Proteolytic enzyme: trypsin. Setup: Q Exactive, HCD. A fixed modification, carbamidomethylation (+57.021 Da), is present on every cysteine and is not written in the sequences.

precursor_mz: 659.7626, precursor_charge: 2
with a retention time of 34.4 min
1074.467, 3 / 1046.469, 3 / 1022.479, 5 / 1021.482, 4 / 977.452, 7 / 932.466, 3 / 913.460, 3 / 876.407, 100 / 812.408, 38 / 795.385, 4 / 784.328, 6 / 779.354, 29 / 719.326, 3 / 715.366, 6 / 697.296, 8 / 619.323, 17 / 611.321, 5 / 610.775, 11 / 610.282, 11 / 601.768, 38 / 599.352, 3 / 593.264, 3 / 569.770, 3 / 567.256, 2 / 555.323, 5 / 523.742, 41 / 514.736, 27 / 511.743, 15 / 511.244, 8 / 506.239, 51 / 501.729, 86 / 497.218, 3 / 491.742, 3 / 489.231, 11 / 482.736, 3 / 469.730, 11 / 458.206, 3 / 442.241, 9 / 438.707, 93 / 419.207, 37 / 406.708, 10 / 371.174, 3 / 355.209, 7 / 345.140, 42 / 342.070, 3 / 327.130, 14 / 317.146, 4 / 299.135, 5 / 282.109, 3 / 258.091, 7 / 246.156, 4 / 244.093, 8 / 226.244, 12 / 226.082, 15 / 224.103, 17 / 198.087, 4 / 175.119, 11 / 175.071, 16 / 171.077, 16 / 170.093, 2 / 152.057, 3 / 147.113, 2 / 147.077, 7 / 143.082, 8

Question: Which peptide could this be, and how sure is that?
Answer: SSS[Phospho]TPCLSPM[Oxidation]R
Estimated confidence: 0.99

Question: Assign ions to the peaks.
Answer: y1 (175.119), y3 (419.207), y4 (506.239), y5 (619.323), y6 (779.354), y7 (876.407), y7++ (438.707), y8 (977.452), y8++ (489.231), b2 (175.071), b3 (342.070), y3-CH4SO (355.209), y4-CH4SO (442.241), y5-CH4SO (555.323), y7-CH4SO (812.408), y7-CH4SO++ (406.708), y8-CH4SO (913.460), y9-H3PO4 (1046.469), y9-H3PO4++ (523.742), y10-H3PO4++ (567.256), b3-H3PO4 (244.093), b4-H3PO4 (345.140), a2 (147.077), prec-H3PO4++ (610.775), internal-PC (258.091), internal-PCL (371.174), internal-PCLS (458.206)

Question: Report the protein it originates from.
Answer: Phosphatidylinositol 4-kinase gamma 5 (PI4KG5, Q9C671), residues 113 to 123; number of other genes with the same peptide: 1.

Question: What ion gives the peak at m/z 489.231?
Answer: m/z 489.231, ion y8++, the last 8 residues (TPCLSPMR), charge 2+.